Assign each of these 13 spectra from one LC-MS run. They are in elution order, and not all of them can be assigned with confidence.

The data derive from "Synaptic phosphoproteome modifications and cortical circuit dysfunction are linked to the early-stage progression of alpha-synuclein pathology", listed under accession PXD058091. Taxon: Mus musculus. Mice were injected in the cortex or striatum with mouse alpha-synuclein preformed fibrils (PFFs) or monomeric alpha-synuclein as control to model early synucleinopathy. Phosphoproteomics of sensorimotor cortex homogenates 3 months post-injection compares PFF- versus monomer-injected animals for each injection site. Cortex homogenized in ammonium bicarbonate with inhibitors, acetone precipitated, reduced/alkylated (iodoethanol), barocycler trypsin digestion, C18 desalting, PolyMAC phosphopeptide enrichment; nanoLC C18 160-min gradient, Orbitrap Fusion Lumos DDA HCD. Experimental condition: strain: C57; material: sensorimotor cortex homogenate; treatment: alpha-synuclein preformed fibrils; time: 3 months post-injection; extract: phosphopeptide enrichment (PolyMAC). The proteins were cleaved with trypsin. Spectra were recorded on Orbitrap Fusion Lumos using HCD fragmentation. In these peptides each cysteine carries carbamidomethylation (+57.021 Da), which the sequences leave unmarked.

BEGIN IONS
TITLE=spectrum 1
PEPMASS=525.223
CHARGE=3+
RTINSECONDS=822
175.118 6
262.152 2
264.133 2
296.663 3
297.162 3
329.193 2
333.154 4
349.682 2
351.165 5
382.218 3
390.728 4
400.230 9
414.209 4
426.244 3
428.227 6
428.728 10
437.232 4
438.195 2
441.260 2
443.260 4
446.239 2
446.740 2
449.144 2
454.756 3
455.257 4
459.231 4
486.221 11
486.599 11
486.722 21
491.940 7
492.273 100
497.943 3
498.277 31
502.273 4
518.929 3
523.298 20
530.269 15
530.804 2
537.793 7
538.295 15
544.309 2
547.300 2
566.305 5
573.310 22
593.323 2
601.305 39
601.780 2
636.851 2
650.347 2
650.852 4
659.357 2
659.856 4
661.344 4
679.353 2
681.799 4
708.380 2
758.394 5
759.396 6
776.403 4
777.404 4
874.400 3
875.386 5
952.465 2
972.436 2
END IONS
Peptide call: LCSRDS[+79.9663]ACTPGAAK (low); alternatively LCSRDSACT[+79.9663]PGAAK (very low); alternatively LCS[+79.9663]RDSACTPGAAK (very low)
Fragment annotation for the first candidate: 443.260 y5, 544.309 y6, 601.780 y12-H3PO4²⁺, 681.799 y13-H3PO4²⁺, 333.154 a3

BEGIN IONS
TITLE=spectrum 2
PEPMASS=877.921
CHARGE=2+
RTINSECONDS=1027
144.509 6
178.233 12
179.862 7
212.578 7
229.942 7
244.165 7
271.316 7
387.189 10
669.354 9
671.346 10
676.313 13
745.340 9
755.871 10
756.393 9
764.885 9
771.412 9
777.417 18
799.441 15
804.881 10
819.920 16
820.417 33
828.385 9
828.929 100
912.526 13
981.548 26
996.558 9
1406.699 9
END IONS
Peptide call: SVRGEAAKLS[+79.9663]PSSEEK (high)
Fragment annotation: 676.313 y6, 671.346 b7, 799.441 b8, 912.526 b9, 387.189 y3-H2O, 745.340 y7-H3PO4, 981.548 b10-H3PO4, 755.871 b15-H3PO4²⁺, 828.929 p-H3PO4²⁺

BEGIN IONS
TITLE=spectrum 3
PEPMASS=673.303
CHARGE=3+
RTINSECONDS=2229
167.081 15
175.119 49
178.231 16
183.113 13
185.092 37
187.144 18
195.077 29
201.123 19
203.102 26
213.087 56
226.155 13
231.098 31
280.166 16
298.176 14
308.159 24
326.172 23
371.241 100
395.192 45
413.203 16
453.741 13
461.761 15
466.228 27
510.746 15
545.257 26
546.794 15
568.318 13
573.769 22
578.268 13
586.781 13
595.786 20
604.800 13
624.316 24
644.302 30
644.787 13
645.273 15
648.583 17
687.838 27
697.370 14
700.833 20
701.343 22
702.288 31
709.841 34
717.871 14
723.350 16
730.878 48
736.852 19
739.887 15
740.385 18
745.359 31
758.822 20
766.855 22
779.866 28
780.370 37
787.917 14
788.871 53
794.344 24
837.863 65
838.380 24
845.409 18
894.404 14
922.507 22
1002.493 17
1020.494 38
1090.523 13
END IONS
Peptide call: ETISAIDTS[+79.9663]PKENT[+79.9663]PVR (very high)
Fragment annotation: 175.119 y1, 371.241 y3, 1020.494 y8, 510.746 y8²⁺, 702.288 y11²⁺, 758.822 y12²⁺, 794.344 y13²⁺, 837.863 y14²⁺, 894.404 y15²⁺, 231.098 b2, 568.318 y5-H3PO4, 697.370 y6-H3PO4, 922.507 y8-H3PO4, 461.761 y8-H3PO4²⁺, 545.257 y9-H3PO4²⁺, 595.786 y10-H3PO4²⁺, 709.841 y12-H3PO4²⁺, 745.359 y13-H3PO4²⁺, 788.871 y14-H3PO4²⁺, 845.409 y15-H3PO4²⁺, 213.087 b2-H2O, 326.172 b3-H2O, 413.203 b4-H2O, 203.102 a2, 183.113 internal IS-H2O, 201.123 internal IS, 226.155 internal PK

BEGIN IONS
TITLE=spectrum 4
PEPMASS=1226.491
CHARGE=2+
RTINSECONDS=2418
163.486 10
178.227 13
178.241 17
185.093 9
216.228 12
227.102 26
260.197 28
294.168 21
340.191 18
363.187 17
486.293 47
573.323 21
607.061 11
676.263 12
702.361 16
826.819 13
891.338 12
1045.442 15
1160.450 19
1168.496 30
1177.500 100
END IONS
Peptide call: RHS[+79.9663]WHDEDDETFDESPELK (high)
Fragment annotation: 260.197 y2, 486.293 y4, 573.323 y5, 702.361 y6, 294.168 b2, 363.187 b3-H3PO4, 1045.442 b8-H3PO4, 1160.450 b9-H3PO4, 826.819 b13-H3PO4²⁺, 891.338 b14-H3PO4²⁺, 1177.500 p-H3PO4²⁺, 185.093 internal SP, 227.102 internal PE

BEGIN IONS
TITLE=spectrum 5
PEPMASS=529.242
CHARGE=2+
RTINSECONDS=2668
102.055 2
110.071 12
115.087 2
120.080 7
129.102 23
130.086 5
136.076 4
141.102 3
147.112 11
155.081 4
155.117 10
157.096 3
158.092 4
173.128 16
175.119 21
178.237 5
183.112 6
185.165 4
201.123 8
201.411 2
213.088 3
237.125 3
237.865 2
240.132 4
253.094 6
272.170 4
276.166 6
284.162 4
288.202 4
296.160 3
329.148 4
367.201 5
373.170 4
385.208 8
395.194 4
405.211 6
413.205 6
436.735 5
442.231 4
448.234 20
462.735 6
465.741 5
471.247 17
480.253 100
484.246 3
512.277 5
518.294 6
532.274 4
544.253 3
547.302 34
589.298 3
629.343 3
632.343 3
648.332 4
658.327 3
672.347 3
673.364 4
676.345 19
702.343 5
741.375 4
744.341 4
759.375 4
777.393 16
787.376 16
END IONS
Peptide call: S[+79.9663]LTEVCLR (high)
Fragment annotation: 175.119 y1, 288.202 y2, 448.234 y3, 547.302 y4, 676.345 y5, 777.393 y6, 158.092 y1-NH3, 759.375 y6-H2O, 436.735 y7-H2O²⁺, 183.112 b2-H3PO4, 284.162 b3-H3PO4, 413.205 b4-H3PO4, 512.277 b5-H3PO4, 253.094 a2, 480.253 p-H3PO4²⁺, 102.055 imm(E)

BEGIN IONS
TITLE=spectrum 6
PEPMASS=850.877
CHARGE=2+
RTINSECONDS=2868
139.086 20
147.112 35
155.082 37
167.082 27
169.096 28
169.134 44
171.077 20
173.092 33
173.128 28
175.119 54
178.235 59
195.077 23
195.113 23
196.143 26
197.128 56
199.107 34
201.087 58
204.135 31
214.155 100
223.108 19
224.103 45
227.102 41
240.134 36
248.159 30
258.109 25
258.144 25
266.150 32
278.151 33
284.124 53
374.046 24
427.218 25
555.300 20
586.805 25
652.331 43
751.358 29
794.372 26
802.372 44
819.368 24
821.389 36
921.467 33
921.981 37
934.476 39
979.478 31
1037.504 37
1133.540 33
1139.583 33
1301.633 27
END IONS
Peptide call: AETVS[+79.9663]PGEVDAM[+15.9949]TLGK (high); alternatively AET[+79.9663]VSPGEVDAM[+15.9949]TLGK (very low)
Fragment annotation for the first candidate: 147.112 y1, 204.135 y2, 751.358 y7, 979.478 y9, 1133.540 y11, 201.087 b2, 1301.633 y13-H3PO4, 284.124 b3-H2O, 173.092 a2

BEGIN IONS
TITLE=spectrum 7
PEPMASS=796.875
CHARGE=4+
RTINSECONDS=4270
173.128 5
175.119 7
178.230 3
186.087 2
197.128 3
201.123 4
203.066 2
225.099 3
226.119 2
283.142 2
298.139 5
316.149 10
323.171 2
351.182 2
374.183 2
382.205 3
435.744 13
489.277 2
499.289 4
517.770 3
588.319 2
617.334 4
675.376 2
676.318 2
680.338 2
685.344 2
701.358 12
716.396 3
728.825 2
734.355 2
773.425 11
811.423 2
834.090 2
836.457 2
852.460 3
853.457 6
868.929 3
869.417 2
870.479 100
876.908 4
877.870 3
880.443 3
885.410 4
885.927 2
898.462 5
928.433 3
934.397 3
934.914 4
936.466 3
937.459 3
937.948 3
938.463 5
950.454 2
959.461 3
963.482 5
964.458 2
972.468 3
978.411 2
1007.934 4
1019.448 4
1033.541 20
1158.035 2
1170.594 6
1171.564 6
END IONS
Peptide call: ISDLGNKTS[+79.9663]PMSHSFANFHYPGVQNLSR (moderate); alternatively ISDLGNKT[+79.9663]SPMSHSFANFHYPGVQNLSR (very low); alternatively ISDLGNKTSPMS[+79.9663]HSFANFHYPGVQNLSR (very low)
Fragment annotation for the first candidate: 175.119 y1, 489.277 y4, 617.334 y5, 716.396 y6, 773.425 y7, 870.479 y8, 435.744 y8²⁺, 1033.541 y9, 1170.594 y10, 868.929 y15²⁺, 937.459 y16²⁺, 201.123 b2, 316.149 b3, 934.397 b17²⁺, 1007.934 b18²⁺, 852.460 y8-H2O, 853.457 y8-NH3, 972.468 y17-NH3²⁺, 298.139 b3-H2O, 811.423 b8-H2O, 898.462 b9-H3PO4, 885.410 b17-H3PO4²⁺, 173.128 a2, 186.087 internal AN, 203.066 internal SD, 225.099 internal SH, 382.205 internal PGVQ

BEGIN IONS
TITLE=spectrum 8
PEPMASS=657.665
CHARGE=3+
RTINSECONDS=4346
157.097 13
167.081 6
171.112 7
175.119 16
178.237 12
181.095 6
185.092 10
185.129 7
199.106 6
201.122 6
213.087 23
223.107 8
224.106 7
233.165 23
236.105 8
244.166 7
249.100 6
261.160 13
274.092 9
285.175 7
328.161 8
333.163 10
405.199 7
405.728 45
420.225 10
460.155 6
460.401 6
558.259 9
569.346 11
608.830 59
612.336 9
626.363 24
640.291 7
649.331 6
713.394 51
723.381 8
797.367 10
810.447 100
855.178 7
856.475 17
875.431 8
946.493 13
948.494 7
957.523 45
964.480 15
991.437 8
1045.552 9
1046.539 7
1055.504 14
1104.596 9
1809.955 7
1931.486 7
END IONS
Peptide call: LFGASS[+79.9663]PPPGAVPSGPPLSR (moderate); alternatively LFGAS[+79.9663]SPPPGAVPSGPPLSR (very low)
Fragment annotation for the first candidate: 175.119 y1, 569.346 y5, 285.175 y5²⁺, 626.363 y6, 713.394 y7, 810.447 y8, 405.728 y8²⁺, 261.160 b2, 991.437 b10, 233.165 a2, 157.097 internal PS-CO, 167.081 internal PS-H2O, 171.112 internal AV, 185.092 internal PS, 201.122 internal LS, 420.225 internal PPPGA

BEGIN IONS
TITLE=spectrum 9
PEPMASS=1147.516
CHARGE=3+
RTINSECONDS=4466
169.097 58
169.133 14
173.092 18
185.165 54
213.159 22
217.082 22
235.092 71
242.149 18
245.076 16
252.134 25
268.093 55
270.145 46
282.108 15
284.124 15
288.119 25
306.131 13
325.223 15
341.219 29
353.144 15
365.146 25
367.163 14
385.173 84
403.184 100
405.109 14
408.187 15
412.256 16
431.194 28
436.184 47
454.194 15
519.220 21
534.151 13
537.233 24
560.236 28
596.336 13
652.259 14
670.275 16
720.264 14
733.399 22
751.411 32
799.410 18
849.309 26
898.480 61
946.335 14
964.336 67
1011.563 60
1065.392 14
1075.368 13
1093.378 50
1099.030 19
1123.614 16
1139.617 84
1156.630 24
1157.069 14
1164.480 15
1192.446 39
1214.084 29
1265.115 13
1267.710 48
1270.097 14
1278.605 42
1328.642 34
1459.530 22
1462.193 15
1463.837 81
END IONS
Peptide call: VIQATTHFLQKPVPGFEECEDEVTS[+79.9663]DPATD (moderate); alternatively VIQATTHFLQKPVPGFEECEDEVT[+79.9663]SDPATD (very low)
Fragment annotation for the first candidate: 235.092 y2, 306.131 y3, 403.184 y4, 213.159 b2, 341.219 b3, 412.256 b4, 751.411 b7, 898.480 b8, 1011.563 b9, 1139.617 b10, 1267.710 b11, 1463.837 b13, 1214.084 b21²⁺, 1278.605 b22²⁺, 217.082 y2-H2O, 288.119 y3-H2O, 385.173 y4-H2O, 596.336 b6-H2O, 733.399 b7-H2O, 1270.097 b22-NH3²⁺, 185.165 a2, 169.097 internal PA, 173.092 internal AT, 242.149 internal IQ, 245.076 internal ED, 252.134 internal PAT-H2O, 270.145 internal PAT, 284.124 internal DPA, 325.223 internal KPV, 405.109 internal CED, 431.194 internal PGFE, 534.151 internal ECED, 560.236 internal PGFEE, 720.264 internal PGFEEC

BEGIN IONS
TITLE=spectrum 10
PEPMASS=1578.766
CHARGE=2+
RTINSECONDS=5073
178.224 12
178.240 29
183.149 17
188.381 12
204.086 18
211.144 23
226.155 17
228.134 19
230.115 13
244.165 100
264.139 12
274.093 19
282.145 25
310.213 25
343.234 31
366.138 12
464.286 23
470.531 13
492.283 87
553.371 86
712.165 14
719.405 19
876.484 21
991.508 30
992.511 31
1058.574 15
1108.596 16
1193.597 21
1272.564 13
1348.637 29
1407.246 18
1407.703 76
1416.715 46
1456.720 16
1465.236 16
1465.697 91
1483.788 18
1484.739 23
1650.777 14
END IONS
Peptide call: VQPPSPLPSSIDSNSS[+79.9663]PEEATQFQPIVPK (low); alternatively VQPPSPLPSSIDSNSSPEEAT[+79.9663]QFQPIVPK (very low)
Fragment annotation for the first candidate: 244.165 y2, 343.234 y3, 553.371 y5, 1483.788 y13, 1650.777 y14, 228.134 b2, 719.405 b7, 226.155 y2-H2O, 282.145 internal PPS, 310.213 internal PIV, 492.283 internal PPSPL

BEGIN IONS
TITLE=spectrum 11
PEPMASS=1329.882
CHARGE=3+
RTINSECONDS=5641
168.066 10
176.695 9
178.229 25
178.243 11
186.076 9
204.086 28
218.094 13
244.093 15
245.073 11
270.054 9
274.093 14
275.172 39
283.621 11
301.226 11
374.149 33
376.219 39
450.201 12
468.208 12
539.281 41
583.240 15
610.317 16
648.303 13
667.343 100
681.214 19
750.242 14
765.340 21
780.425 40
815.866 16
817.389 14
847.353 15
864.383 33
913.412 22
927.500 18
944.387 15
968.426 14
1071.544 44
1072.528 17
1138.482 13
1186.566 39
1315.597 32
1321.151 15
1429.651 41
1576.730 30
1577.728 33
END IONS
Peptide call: NMQPTES[+79.9663]ADSLVEYGEGDQS[+79.9663]IFNEDGSFIGAYTGAK (very low); alternatively NMQPTES[+79.9663]ADS[+79.9663]LVEYGEGDQSIFNEDGSFIGAYTGAK (very low); alternatively NMQPTESADS[+79.9663]LVEYGEGDQS[+79.9663]IFNEDGSFIGAYTGAK (very low); alternatively NMQPT[+79.9663]ESADSLVEYGEGDQS[+79.9663]IFNEDGSFIGAYTGAK (very low)
Fragment annotation for the first candidate: 275.172 y3, 376.219 y4, 539.281 y5, 610.317 y6, 667.343 y7, 780.425 y8, 927.500 y9, 1071.544 y11, 1186.566 y12, 1315.597 y13, 1429.651 y14, 1576.730 y15, 374.149 b3, 218.094 a2, 244.093 internal DQ, 681.214 internal PTES[+79.9663]AD, 1577.728 y15 iso1

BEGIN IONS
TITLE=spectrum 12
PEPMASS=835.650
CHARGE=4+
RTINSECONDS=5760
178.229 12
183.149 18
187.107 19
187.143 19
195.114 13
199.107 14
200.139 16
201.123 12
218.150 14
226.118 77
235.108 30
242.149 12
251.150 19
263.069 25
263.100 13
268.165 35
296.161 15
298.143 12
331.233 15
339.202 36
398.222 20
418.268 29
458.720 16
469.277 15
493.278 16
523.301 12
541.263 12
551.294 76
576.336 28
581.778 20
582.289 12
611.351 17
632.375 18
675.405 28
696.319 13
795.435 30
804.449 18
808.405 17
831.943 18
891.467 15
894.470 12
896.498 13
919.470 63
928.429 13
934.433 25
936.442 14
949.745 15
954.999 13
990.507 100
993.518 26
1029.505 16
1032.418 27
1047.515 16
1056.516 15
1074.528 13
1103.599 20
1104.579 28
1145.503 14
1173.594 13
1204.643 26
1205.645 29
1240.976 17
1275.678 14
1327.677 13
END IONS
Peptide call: HLSNVSS[+79.9663]TGSIDM[+15.9949]VDSPQLATLADEVSASLAK (very low); alternatively HLSNVS[+79.9663]STGSIDM[+15.9949]VDSPQLATLADEVSASLAK (very low); alternatively HLSNVSST[+79.9663]GSIDM[+15.9949]VDSPQLATLADEVSASLAK (very low); alternatively HLSNVSSTGS[+79.9663]IDM[+15.9949]VDSPQLATLADEVSASLAK (very low)
Fragment annotation for the first candidate: 218.150 y2, 331.233 y3, 418.268 y4, 576.336 y6, 675.405 y7, 804.449 y8, 919.470 y9, 990.507 y10, 1103.599 y11, 1204.643 y12, 1275.678 y13, 251.150 b2, 551.294 b5, 200.139 y2-H2O, 201.123 y2-NH3, 808.405 b8-H3PO4, 1032.418 b10-H2O, 1145.503 b11-H2O, 523.301 a5, 339.202 internal PQL, 1205.645 y12 iso1

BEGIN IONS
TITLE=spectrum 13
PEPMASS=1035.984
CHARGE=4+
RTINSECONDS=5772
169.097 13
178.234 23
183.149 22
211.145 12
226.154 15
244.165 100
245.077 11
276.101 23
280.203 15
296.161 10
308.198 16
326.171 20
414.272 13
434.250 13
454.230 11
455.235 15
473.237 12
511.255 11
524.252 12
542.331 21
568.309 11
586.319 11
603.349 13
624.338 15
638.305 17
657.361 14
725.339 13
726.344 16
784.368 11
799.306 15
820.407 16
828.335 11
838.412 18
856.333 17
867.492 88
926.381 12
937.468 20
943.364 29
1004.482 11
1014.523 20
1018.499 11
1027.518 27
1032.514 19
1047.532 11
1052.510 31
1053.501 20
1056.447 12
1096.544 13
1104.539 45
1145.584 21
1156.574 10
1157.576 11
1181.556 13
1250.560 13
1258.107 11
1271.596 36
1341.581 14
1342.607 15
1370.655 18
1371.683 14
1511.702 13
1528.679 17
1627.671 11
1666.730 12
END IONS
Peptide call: ASNSLISGLS[+79.9663]QDEEDPPLPPTPMNSLVDECPLDQGLPK (low); alternatively ASNSLIS[+79.9663]GLSQDEEDPPLPPTPMNSLVDECPLDQGLPK (very low)
Fragment annotation for the first candidate: 244.165 y2, 414.272 y4, 542.331 y5, 657.361 y6, 867.492 y8, 434.250 y8²⁺, 1027.518 y9, 1156.574 y10, 1271.596 y11, 1370.655 y12, 1104.539 y20²⁺, 473.237 b5, 586.319 b6, 226.154 y2-H2O, 568.309 b6-H2O, 1528.679 b15-H3PO4, 296.161 internal PPT, 308.198 internal PPL, 326.171 internal PLD, 454.230 internal PLDQ, 511.255 internal PLDQG, 524.252 internal PPTPM, 603.349 internal PPLPPT, 624.338 internal PLDQGL, 1157.576 y10 iso1